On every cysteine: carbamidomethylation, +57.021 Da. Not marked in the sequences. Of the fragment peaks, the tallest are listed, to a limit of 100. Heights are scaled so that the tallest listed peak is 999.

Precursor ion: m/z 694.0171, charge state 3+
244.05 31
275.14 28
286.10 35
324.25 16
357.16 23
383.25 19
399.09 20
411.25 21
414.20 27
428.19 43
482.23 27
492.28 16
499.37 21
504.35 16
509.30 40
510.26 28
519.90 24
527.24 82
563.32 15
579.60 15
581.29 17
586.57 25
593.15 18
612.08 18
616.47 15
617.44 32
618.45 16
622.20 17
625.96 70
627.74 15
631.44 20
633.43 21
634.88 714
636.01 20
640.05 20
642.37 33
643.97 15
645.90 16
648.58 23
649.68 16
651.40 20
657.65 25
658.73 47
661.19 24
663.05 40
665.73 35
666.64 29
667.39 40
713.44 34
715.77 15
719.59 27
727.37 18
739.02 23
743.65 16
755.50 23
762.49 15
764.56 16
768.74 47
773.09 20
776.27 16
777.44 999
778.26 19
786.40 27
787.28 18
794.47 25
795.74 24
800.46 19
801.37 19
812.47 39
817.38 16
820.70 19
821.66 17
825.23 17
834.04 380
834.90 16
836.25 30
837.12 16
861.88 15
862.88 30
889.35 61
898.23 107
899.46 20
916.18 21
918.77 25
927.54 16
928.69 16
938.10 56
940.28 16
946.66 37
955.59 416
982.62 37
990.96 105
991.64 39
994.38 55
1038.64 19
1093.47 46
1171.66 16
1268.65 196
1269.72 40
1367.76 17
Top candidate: VADQLWVPDT[+27.9949]YFLNDKK
How sure: 0.90
Modified residues: formylation on T10
Chemical formula: C97H142N22O29
Calculated monoisotopic mass: 2079.0313 Da
Mass error: -0.9 ppm
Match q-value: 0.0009
Order taken from the database: D9-F12, L13-D15
Identified fragments: 275.14 is y2; 286.10 is b3; 414.20 is b4; 509.30 is b5-H2O; 527.24 is b5; 586.57 is y9^2+; 617.44 is y5; 618.45 is y5 isotope; 634.88 is y10^2+; 713.44 is b6; 777.44 is y12^2+; 794.47 is b7-H2O; 812.47 is b7; 834.04 is y13^2+; 898.23 is y14^2+; 955.59 is y15^2+; 990.96 is y16^2+; 1268.65 is y10; 1269.72 is y10 isotope

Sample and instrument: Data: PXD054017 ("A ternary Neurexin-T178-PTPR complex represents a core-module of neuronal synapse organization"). The study covers Mus musculus and Rattus norvegicus. Sample details: material: brain membrane fraction; treatment: affinity purification with anti-GBRA1; method: Orbitrap Elite, CID top10. The protease here was trypsin. MS2 resolution: low (0.5 m/z tolerance).